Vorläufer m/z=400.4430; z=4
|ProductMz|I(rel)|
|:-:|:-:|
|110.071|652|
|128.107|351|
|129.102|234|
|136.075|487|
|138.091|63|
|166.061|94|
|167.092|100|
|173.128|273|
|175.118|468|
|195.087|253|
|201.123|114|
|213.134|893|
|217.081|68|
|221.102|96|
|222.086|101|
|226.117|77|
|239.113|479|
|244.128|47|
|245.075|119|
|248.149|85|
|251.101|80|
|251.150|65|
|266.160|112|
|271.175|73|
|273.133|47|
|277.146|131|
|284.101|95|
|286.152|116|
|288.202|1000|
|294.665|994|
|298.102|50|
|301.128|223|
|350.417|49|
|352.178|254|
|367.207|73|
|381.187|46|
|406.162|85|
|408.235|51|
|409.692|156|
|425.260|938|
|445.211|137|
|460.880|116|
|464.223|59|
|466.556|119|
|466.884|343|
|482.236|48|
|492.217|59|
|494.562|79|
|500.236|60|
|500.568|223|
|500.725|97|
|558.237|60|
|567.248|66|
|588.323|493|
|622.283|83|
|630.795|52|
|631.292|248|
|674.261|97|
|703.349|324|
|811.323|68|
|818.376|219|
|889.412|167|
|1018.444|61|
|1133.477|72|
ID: VTHKN[Deamidated]EADDYHLR, confident
Error: -3.5 ppm
Source protein: Intraflagellar transport-associated protein (IFTAP, Q86VG3)
Residues: 69-81
Taxon: Homo sapiens
Marked peaks:
175.118: y1
288.202: y2
425.260: y3
213.134: y3(2+)
588.323: y4
294.665: y4(2+)
703.349: y5
352.178: y5(2+)
818.376: y6
409.692: y6(2+)
889.412: y7
445.211: y7(2+)
1133.477: y9
567.248: y9(2+)
631.292: y10(2+)
466.884: y11(3+)
350.417: y11(4+)
500.568: y12(3+)
201.123: b2
271.175: y2-17
408.235: y3-17
286.152: y4-17(2+)
500.725: y8-18(2+)
558.237: y9-18(2+)
622.283: y10-18(2+)
173.128: a2
217.081: internal N[Deamidated]E-28
221.102: internal TH-18
239.113: internal TH
244.128: internal KN[Deamidated]
245.075: internal N[Deamidated]E
251.150: internal HL
266.160: internal HK
273.133: internal YH-28
301.128: internal YH
367.207: internal THK
381.187: internal HKN[Deamidated]
482.236: internal THKN[Deamidated]
110.071: imm(H)
136.075: imm(Y)

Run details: Origin (species): Homo sapiens. Digest: trypsin. Fragmentation | HCD.